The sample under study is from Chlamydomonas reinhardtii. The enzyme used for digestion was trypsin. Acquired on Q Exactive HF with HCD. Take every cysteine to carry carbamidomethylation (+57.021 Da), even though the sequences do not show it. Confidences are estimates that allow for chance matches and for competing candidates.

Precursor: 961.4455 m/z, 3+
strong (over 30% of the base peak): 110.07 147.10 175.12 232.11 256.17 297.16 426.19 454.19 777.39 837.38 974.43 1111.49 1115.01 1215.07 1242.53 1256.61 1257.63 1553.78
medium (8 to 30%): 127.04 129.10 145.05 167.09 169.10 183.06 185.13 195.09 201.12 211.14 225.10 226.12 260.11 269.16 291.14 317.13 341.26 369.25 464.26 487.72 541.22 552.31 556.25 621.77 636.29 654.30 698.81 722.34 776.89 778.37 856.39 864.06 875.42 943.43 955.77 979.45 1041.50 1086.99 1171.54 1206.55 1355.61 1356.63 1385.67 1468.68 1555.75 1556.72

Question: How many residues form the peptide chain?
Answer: 27 residues long.

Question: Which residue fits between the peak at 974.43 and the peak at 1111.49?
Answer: A difference of 137.06 is observed; it matches histidine (H), residue mass 137.06.

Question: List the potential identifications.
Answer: {"CVGHSLGGGTAGCLSILMHHDEEFAAR": 0.99}

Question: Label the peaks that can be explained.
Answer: {"y1": 175.12, "y4": 464.26, "y5++": 297.16, "y6": 722.34, "y7": 837.38, "y8": 974.43, "y8++": 487.72, "y9": 1111.49, "y9++": 556.25, "y10": 1242.53, "y10++": 621.77, "y11": 1355.61, "y13": 1555.75, "y13++": 778.37, "y16++": 943.43, "y21++": 1115.01, "y23++": 1215.07, "b2": 260.11, "b3": 317.13, "b4": 454.19, "b5": 541.22, "b6": 654.30, "y23-NH3++": 1206.55, "b6-H2O": 636.29, "b15-H2O++": 698.81, "a2": 232.11, "a4": 426.19, "precursor-NH3+++": 955.77, "GH-CO internal": 167.09, "GH internal": 195.09, "SL internal": 201.12, "HS internal": 225.10, "immonium H": 110.07}